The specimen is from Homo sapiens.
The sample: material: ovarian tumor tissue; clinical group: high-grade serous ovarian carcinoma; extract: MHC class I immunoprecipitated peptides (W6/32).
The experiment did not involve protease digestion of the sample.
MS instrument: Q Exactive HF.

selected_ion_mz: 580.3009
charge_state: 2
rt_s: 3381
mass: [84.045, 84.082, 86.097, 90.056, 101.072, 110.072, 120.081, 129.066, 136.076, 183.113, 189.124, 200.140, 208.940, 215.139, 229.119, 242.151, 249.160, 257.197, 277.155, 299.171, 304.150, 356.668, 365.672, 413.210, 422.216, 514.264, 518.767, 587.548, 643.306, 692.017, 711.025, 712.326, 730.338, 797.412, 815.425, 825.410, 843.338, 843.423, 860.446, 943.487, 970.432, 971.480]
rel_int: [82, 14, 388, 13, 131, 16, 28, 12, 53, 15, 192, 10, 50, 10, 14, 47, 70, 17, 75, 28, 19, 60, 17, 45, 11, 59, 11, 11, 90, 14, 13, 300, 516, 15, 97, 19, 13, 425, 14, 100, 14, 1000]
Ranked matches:
1. RELDESLQVA (almost certain, 99%)
Formula: C48H82N14O19 | Cleavages seen: 6 of 9 | Protein match: Clusterin (CLU, P10909) | Protein's organism: Homo sapiens | Stretches of unproven order: R1-D4
Labelled peaks: 84.045 = immonium E-H2O; 86.097 = immonium L/I; 90.056 = y1; 101.072 = immonium Q; 189.124 = y2; 229.119 = internal LD; 242.151 = internal LQ; 299.171 = y3-H2O; 356.668 = b6-H2O²⁺; 365.672 = b6²⁺; 413.210 = b7-H2O²⁺; 422.216 = b7²⁺; 514.264 = b4; 643.306 = b5; 712.326 = b6-H2O; 730.338 = b6; 815.425 = a7; 825.410 = b7-H2O; 843.423 = b7; 943.487 = a8; 971.480 = b8